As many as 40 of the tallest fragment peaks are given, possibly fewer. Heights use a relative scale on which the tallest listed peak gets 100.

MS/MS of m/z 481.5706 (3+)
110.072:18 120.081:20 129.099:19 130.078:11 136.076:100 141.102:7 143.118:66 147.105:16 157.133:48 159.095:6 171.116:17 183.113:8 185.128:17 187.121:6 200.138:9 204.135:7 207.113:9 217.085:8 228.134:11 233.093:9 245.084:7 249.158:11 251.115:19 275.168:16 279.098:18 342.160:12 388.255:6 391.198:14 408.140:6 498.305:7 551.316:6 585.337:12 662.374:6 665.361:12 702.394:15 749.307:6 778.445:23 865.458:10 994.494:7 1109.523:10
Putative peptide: AVYDEYGFHITK (very high)
Mods: none; Chemical formula: C68H95N15O20; Mass error: +1.5 ppm; Bond coverage: 6 of 11; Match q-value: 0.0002; Neutral mass: 1441.690 Da; Residues the ladder does not order: A1-V2, G7-F8, H9-K12
Fragment annotation: 110.072 is H immonium | 120.081 is F immonium | 136.076 is Y immonium | 143.118 is a2 | 171.116 is b2 | 279.098 is internal-YD | 408.140 is internal-YDE | 498.305 is y4 | 702.394 is y6 | 865.458 is y7 | 994.494 is y8 | 1109.523 is y9
Probable co-eluting peptide: AILNYIAGK, 2+, precursor 481.79. Ions: 185.128 is b2 | 204.135 is y2 | 388.255 is y4 | 551.316 is y5 | 665.361 is y6 | 778.445 is y7

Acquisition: Source species: Gallus gallus. Recorded for this sample: strain: specific-pathogen-free White Leghorn; material: spleen; time: 4 days post-infection. Digested with trypsin. Acquired on Q Exactive.